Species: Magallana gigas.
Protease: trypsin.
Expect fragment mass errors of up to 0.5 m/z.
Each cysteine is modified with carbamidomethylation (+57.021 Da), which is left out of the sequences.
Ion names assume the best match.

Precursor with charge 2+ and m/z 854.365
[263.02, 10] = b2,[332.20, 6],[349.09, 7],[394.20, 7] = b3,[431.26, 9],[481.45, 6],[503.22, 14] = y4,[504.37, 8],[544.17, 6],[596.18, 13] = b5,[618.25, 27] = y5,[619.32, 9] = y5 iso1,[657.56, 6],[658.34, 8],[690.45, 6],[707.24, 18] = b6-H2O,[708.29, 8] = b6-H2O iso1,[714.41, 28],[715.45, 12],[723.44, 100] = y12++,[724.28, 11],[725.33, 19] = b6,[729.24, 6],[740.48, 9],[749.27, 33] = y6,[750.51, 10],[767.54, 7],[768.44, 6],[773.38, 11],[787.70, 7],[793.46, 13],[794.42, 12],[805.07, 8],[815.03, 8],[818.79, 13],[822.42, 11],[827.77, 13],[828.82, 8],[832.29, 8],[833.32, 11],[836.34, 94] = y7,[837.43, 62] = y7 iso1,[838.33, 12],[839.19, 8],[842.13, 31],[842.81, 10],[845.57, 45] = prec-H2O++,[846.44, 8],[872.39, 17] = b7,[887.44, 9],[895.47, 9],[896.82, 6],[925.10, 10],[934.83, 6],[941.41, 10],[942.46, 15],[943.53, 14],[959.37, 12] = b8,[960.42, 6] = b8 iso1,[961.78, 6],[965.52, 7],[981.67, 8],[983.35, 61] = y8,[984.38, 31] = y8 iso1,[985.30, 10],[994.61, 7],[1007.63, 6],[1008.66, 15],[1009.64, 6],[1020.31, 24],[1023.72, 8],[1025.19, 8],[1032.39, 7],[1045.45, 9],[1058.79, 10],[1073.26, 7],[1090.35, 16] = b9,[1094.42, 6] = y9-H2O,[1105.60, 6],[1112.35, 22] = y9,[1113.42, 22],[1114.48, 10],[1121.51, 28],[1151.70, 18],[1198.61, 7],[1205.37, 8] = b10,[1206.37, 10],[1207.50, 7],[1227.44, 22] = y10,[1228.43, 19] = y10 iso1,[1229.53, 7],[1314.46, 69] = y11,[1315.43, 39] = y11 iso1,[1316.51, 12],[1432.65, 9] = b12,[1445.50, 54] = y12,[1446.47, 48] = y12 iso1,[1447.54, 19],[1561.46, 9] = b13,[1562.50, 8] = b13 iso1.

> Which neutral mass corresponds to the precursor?
Evaluating 2 × (m/z − 1.00728) gives 1706.715 Da.

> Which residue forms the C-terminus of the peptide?
Lysine, i.e. K.

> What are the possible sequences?
YVMSDEFSMDNLEK
Probability: 99%
Other contenders: none

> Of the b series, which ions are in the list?
b2, b3, b5, b6, b7, b8, b9, b10, b12 and b13.